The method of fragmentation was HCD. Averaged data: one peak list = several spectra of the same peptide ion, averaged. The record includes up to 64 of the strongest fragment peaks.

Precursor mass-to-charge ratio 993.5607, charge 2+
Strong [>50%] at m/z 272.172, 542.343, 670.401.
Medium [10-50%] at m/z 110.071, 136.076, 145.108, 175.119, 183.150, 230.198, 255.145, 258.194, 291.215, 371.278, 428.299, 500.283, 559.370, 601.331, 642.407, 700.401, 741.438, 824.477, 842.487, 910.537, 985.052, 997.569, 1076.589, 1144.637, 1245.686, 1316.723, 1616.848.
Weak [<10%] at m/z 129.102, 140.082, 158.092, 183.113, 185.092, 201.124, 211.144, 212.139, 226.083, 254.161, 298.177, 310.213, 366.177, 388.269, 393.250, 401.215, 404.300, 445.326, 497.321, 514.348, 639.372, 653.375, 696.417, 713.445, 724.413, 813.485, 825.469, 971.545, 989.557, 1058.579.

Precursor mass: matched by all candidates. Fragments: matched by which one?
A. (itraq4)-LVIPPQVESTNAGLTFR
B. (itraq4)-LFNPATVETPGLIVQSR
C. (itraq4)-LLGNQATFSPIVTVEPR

C fits best. For the b and y ions, the match counts are 2 for A, 2 for B and 21 for C.

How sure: 99%
Fragment annotation: 272.172 y2, 670.401 b5, 542.343 b4, 910.537 y8, 145.108 intact tag, 601.331 y5, 175.119 y1, 741.438 b6, 258.194 b1, 997.569 y9, 1245.686 y11, 1316.723 y12, 985.052 parent-NH3++, 1144.637 y10, 824.477 b7-H2O, 255.145 y2-NH3, 230.198 a1, 428.299 b3, 642.407 a5, 842.487 b7, 700.401 y6, 371.278 b2, 1076.589 b9, 183.150 int. PI-CO, 500.283 y4, 514.348 a4, 825.469 b7-H2O isotope, 211.144 int. PI, 971.545 b8-H2O, 1058.579 b9-H2O, 158.092 y1-NH3, 401.215 y3, 724.413 b6-NH3, 989.557 b8, 254.161 y2-H2O, 653.375 b5-NH3, 201.124 int. VT, 310.213 int. PIV, 713.445 a6, 298.177 int. SPI, 639.372 int. PIVTVE, 183.113 int. VT-H2O, 185.092 int. SP, 813.485 y7